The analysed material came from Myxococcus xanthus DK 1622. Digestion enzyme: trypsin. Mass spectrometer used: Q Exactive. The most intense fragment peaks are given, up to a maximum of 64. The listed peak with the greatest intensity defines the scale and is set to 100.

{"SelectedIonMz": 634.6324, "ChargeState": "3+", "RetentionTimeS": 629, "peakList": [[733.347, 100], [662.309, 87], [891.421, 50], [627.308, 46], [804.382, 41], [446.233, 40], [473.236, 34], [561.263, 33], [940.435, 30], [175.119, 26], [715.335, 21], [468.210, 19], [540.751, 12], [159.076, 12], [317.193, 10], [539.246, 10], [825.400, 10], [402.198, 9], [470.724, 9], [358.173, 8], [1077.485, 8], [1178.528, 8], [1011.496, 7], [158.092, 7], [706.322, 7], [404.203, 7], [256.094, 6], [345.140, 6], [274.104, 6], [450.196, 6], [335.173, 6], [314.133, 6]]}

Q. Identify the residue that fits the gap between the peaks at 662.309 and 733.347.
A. The two peaks differ by 71.038; this matches alanine (A), residue mass 71.037.

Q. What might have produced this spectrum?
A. KSGEAPGPTDASAATDEAAR [99%]

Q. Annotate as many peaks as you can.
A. y1 = 175.119 | y3 = 317.193 | y4 = 446.233 | y5 = 561.263 | y6 = 662.309 | y7 = 733.347 | y8 = 804.382 | y9 = 891.421 | y11 = 1077.485 | y11++ = 539.246 | y12 = 1178.528 | y15++ = 715.335 | b4 = 402.198 | b5 = 473.236 | b7 = 627.308 | b9 = 825.400 | b10 = 940.435 | b10++ = 470.724 | y1-NH3 = 158.092 | y7-H2O++ = 358.173 | y15-H2O++ = 706.322 | b9-H2O++ = 404.203 | b12-H2O++ = 540.751 | int AS = 159.076 | int SGE-H2O = 256.094 | int SGE = 274.104 | int PTD = 314.133 | int SGEA = 345.140 | int PGPTD = 468.210

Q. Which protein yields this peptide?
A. Uncharacterized protein (MXAN_4070, Q1D525), residues 53 to 72.

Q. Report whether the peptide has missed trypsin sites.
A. 1 in total, after K1.

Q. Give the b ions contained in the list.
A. b4, b5, b7, b9 and b10.

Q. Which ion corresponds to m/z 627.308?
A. You are looking at b7 at m/z 627.308, which corresponds to the first 7 residues (KSGEAPG), charge 1+.